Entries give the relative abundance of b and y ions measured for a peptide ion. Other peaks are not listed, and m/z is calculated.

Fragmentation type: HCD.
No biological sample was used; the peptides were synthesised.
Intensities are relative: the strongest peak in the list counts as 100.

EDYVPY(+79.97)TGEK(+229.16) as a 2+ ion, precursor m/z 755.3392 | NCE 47
245.0768 100 b2
376.2757 68 y1
502.2386 7 y6^2+
505.3183 13 y2
562.3398 34 y3
663.3875 37 y4
906.4171 11 y5
1003.4699 5 y6

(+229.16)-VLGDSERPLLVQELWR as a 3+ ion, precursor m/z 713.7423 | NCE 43
175.1190 100 y1
329.2386 67 b1
361.1983 17 y2
442.3227 25 b2
474.2823 38 y3
493.7770 21 b7^2+
499.3441 16 b3
598.8455 16 b9^2+
603.3250 9 y4
614.3711 82 b4
655.3875 41 b10^2+
701.4031 23 b5
704.9217 24 b11^2+
731.3835 25 y5
763.4279 43 y12^2+
768.9510 29 b12^2+
830.4457 52 b6
833.4723 43 b13^2+
905.9941 14 y15^2+
943.5359 31 y7
983.0540 6 b15^2+
1056.6200 14 y8
1153.6729 82 y9

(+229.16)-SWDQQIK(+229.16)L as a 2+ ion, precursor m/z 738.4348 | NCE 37
317.2022 46 b1
489.3598 57 y2
503.2816 14 b2
602.4438 27 y3
618.3085 100 b3
672.8875 38 b7^2+
746.3671 21 b4
858.5610 36 y5
874.4257 45 b5
973.5880 12 y6
987.5097 24 b6
1159.6672 15 y7

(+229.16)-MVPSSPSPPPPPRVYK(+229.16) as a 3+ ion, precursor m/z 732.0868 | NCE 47
361.2107 100 b1
376.2757 9 y1
460.2791 50 b2
494.8107 3 y6^2+
539.3391 9 y2
543.3371 8 y7^2+
557.3318 1 b3
591.8635 9 y8^2+
638.4075 6 y3
640.3898 5 y9^2+
644.3639 8 b4
683.9059 1 y10^2+
731.3959 11 b5
891.5613 2 y5
915.4807 4 b7
988.6141 5 y6
1085.6669 9 y7
1182.7196 7 y8
1279.7725 4 y9
1366.8044 1 y10
1463.8572 1 y11

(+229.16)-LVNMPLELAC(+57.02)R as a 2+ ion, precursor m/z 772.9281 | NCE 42
175.1190 53 y1
335.1496 12 y2
343.2543 100 b1
406.1867 11 y3
442.3227 41 b2
519.2708 39 y4
556.3656 91 b3
648.3134 5 y5
687.4061 60 b4
761.3975 4 y6
784.4589 4 b5
858.4502 32 y7
897.5429 10 b6
989.4907 10 y8
1026.5856 17 b7
1103.5336 15 y9
1139.6696 3 b8
1202.6021 18 y10